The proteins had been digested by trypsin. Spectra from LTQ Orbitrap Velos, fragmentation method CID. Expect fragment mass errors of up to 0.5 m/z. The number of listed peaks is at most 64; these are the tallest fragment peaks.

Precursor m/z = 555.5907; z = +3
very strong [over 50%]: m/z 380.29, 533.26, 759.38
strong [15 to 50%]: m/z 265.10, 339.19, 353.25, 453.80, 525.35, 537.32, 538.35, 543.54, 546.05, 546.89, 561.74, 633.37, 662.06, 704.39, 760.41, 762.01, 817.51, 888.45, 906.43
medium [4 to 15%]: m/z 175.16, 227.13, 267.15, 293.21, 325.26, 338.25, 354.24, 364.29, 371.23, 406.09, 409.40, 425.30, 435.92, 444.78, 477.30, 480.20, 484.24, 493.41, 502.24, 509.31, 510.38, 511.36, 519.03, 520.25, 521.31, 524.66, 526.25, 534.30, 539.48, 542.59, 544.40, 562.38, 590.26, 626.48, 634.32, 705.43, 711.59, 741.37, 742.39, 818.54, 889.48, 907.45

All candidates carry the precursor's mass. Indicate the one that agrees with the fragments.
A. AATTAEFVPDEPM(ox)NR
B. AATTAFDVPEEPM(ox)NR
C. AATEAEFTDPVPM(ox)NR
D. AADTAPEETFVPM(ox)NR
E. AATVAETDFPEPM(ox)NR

Answer: E, AATVAETDFPEPM(ox)NR.

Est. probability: 99%
What each peak is: y1 at 175.16; y4++ at 267.15; b4-H2O at 325.26; b8++ at 380.29; b9-H2O++ or y7-H2O++ at 444.78; y7++ or b9++ at 453.80; b10-H2O++ at 493.41; b6-H2O at 525.35; b6-H2O iso1 at 526.25; y4 at 533.26; y4 iso1 at 534.30; y9++ at 561.74; y10++ at 626.48; y11++ at 662.06; y12++ at 711.59; y6-H2O or b8-H2O at 741.37; y6 or b8 at 759.38; y13++ at 762.01; b9-H2O or y7-H2O at 888.45; y7 or b9 at 906.43